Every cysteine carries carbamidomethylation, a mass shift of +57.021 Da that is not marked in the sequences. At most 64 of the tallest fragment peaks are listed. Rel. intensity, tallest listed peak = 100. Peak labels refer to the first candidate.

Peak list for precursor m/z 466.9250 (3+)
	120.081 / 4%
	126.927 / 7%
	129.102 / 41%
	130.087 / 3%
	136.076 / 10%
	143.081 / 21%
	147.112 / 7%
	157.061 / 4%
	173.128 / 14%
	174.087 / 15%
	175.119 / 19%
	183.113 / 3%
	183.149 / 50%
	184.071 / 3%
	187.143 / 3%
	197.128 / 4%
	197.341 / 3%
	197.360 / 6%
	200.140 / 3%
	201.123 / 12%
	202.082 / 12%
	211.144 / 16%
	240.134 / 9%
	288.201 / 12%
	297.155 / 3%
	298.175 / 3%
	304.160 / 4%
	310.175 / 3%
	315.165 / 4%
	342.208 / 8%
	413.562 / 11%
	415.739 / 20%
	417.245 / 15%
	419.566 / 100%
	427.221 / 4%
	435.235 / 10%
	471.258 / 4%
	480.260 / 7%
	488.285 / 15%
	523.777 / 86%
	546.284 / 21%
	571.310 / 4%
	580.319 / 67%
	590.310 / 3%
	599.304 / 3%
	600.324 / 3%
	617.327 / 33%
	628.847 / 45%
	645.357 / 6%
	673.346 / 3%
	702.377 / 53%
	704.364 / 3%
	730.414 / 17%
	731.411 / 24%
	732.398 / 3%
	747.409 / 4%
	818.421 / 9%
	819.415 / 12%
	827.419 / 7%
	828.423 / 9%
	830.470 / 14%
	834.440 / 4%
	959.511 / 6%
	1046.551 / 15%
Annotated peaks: [(419.566, "y11^3"), (523.777, "y9^2"), (580.319, "y10^2"), (702.377, "y6"), (183.149, "PL-CO internal"), (628.847, "y11^2"), (546.284, "y4"), (143.081, "b2"), (415.739, "y7^2"), (175.119, "y1"), (211.144, "PL internal"), (417.245, "y3"), (1046.551, "y9"), (830.470, "y7"), (173.128, "LS-CO internal"), (201.123, "LS internal"), (240.134, "b3"), (480.260, "y8^2"), (959.511, "y8"), (645.357, "y5"), (571.310, "y10-H2O^2"), (315.165, "EKG internal"), (304.160, "y2"), (427.221, "PLSE internal"), (471.258, "y8-H2O^2"), (297.155, "EKG-H2O internal"), (183.113, "LS-H2O internal"), (298.175, "PLS internal")]
Proposed peptides:
1. AAPLSEKGVELER - high, 99%
Modified residues: none
Protein: Spectrin beta chain, non-erythrocytic 1 (SPTBN1, A0A2B4S1X7)
Position in protein: 186-198
Peptide ends: one end was not made by the enzyme

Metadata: The proteins had been digested by trypsin. Fragment ions were generated by HCD.